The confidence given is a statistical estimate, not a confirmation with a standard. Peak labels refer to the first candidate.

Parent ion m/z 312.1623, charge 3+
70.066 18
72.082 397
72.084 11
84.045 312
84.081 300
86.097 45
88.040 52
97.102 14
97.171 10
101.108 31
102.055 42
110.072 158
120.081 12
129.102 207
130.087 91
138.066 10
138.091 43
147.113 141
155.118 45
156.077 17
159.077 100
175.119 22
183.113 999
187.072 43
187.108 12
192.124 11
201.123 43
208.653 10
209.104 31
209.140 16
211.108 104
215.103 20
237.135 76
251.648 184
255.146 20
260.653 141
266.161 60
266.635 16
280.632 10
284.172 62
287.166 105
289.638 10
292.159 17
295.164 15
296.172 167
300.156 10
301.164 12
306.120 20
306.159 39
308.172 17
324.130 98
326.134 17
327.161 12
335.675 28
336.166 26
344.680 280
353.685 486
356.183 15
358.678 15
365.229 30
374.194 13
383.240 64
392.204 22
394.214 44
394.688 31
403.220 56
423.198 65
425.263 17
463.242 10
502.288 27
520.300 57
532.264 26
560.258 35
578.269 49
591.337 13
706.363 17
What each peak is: 147.113 = y1, 284.172 = y2, 383.240 = y3, 192.124 = y3^2, 520.300 = y4, 260.653 = y4^2, 591.337 = y5, 296.172 = y5^2, 706.363 = y6, 353.685 = y6^2, 403.220 = y7^2, 394.688 = b7^2, 129.102 = y1-H2O, 130.087 = y1-NH3, 266.161 = y2-H2O, 365.229 = y3-H2O, 502.288 = y4-H2O, 344.680 = y6-H2O^2, 394.214 = y7-H2O^2, 211.108 = b2-H2O, 326.134 = b3-H2O, 102.055 = a1, 201.123 = a2, 306.159 = p-H2O^3, 159.077 = internal DA-CO, 187.072 = internal DA, 187.108 = internal VD-CO, 209.104 = internal AH, 209.140 = internal HV-CO, 215.103 = internal VD, 237.135 = internal HV, 308.172 = internal AHV, 324.130 = internal DAH, 374.194 = internal HVH, 423.198 = internal VDAH, 72.082 = Imm-V, 84.045 = Imm-E-H2O, 84.081 = Imm-K-NH3, 88.040 = Imm-D, 101.108 = Imm-K, 110.072 = Imm-H
Best hit: EVDAHVHK
Confidence: high
Modifications: none | Elemental formula: C40H63N13O13 | Theoretical neutral mass: 933.4668 Da | Protein: E3 SUMO-protein ligase RanBP2 (Nup358, A0A0B4K7J2) | Protein's organism: Drosophila melanogaster | Observed mass: 933.465 Da | Order taken from the database: none

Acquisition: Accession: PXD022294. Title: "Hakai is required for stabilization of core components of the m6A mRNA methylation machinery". Organism(s): Drosophila melanogaster. Sample conditions: strain: S2R+; material: cells; genotype: control knockdown (lacZ dsRNA). The digestion used trypsin. Precursors were fragmented using HCD; instrument: Q Exactive Plus.